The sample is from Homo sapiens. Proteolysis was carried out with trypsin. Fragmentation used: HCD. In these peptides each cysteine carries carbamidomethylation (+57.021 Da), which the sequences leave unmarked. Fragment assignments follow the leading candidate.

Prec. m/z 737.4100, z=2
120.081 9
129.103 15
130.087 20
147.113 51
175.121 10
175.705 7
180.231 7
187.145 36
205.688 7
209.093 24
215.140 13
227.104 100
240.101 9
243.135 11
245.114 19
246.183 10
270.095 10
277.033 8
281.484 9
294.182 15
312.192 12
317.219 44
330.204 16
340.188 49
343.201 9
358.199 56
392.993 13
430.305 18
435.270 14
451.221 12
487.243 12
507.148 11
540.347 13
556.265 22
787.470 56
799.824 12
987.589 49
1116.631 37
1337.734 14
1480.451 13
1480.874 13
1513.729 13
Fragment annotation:
mz,ion
147.113,y1 +K
246.183,y2 +V
317.219,y3 +A
430.305,y4 +L
787.470,y7 +TQQ
987.589,y9 +SL
1116.631,y10 +E
245.114,b2 +[+42.0106]-TT
358.199,b3 +L
487.243,b4 +E
129.103,y1-18
130.087,y1-17
227.104,b2-18
340.188,b3-18
556.265,b5-18
330.204,a3
187.145,int TL-28
215.140,int TL
243.135,int LE
343.201,int LTQ
Assignment: [+42.0106]-TTLESLTQQLAVK
Estimated confidence: 90%
Alternative assignments: none close
Modifications: acetylation on the N-terminus
Molecular formula: C64H112N16O23
Calculated mass: 1472.8086 Da
Share of listed intensity explained: 72%
Backbone bonds with an ion: 8 of 12
Protein match: Transcription factor SOX-5 (SOX5, P35711)
Protein positions: 499-511
Protein's organism: Homo sapiens